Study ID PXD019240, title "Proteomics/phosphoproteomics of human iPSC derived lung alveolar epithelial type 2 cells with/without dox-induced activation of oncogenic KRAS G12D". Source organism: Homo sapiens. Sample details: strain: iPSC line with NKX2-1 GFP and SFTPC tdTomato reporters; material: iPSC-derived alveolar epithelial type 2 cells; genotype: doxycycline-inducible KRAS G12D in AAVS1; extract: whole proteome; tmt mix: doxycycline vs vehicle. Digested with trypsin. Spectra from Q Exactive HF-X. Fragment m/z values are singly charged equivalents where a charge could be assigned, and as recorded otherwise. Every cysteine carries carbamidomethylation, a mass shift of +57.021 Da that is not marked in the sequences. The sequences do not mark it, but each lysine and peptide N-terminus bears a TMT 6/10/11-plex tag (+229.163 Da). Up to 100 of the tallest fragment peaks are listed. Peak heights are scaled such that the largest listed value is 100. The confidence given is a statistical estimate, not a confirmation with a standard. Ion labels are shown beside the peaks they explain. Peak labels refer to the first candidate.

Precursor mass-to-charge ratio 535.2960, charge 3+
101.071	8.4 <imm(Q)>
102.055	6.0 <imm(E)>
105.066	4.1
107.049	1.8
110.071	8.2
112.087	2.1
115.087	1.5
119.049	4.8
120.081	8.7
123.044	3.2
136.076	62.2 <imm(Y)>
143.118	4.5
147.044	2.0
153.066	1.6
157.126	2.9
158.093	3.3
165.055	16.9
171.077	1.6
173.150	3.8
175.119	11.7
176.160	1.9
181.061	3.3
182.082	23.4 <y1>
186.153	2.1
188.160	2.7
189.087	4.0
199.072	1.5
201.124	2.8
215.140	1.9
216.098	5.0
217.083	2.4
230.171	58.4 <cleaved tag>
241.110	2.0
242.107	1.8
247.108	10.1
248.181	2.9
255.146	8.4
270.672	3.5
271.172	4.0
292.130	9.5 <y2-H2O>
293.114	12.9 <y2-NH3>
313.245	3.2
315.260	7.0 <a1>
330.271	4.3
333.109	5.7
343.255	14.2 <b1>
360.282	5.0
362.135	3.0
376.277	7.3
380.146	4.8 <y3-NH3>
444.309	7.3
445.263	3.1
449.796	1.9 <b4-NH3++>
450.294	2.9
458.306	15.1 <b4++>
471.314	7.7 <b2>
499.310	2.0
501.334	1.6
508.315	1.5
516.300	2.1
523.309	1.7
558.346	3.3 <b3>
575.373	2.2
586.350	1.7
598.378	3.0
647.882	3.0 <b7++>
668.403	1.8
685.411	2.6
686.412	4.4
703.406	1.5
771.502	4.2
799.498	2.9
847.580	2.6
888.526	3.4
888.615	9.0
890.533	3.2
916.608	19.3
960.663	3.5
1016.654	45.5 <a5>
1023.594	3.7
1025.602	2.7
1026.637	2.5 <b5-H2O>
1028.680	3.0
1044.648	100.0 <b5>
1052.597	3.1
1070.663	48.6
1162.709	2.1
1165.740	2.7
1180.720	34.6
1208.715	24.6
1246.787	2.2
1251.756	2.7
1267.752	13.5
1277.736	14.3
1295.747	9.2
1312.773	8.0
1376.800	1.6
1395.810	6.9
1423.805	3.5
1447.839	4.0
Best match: LQSKEYSQY [confident, 99%]
Calculated monoisotopic mass: 1602.8659 Da
Matched intensity: 46%
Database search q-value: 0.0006
Observed mass: 1602.866 Da
Residues the ladder does not order: Y6-S7